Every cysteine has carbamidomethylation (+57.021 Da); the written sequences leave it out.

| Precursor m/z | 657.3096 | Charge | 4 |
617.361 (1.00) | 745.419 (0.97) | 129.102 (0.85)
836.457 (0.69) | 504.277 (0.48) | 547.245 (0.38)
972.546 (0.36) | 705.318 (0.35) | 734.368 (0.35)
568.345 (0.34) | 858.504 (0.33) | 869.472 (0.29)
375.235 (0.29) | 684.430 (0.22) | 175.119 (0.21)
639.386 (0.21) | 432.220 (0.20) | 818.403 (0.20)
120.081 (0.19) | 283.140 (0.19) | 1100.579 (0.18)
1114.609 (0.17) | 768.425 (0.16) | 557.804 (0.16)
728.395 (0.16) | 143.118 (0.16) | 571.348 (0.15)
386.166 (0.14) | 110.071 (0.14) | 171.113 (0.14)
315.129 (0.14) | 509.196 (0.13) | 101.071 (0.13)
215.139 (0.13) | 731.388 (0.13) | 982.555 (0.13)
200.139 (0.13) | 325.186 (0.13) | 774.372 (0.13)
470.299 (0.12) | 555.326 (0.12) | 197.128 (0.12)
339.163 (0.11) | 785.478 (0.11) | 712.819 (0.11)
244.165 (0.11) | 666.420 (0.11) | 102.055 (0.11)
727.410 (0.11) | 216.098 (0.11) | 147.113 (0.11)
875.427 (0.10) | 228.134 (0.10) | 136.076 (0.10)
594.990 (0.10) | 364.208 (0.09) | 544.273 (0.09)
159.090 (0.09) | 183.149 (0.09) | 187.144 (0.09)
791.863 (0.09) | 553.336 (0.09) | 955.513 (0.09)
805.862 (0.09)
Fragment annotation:
immonium Q 101.071
immonium E 102.055
immonium H 110.071
immonium F 120.081
immonium W 159.090
y1 175.119
y4 432.220
y5 547.245
b13++ 712.819
y7 774.372
b14++ 805.862
Best candidate: HQAFM[+15.9949]AELASHQGWLENIDAEGR [90%]
Chemical formula: C113H168N34O37S | Theoretical neutral mass: 2625.2030 Da | Precursor mass error: +2.4 ppm | Explained intensity: 13% | Cleavages seen: 6 of 22 | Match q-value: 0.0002 | Source protein: Spectrin beta chain, erythrocytic (Sptb, P15508) | Residues: 1307-1329 | Protein's organism: Mus musculus | Precursor neutral mass: 2625.209 Da

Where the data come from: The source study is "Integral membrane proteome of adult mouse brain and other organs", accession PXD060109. Sample origin: Mus musculus. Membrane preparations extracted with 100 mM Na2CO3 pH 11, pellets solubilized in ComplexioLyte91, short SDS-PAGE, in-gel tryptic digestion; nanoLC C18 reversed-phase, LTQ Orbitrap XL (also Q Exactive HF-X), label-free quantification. Recorded for this sample: genotype: wild type; material: lung; extract: integral membrane fraction (carbonate-extracted); time: adult. Proteolysis was carried out with trypsin.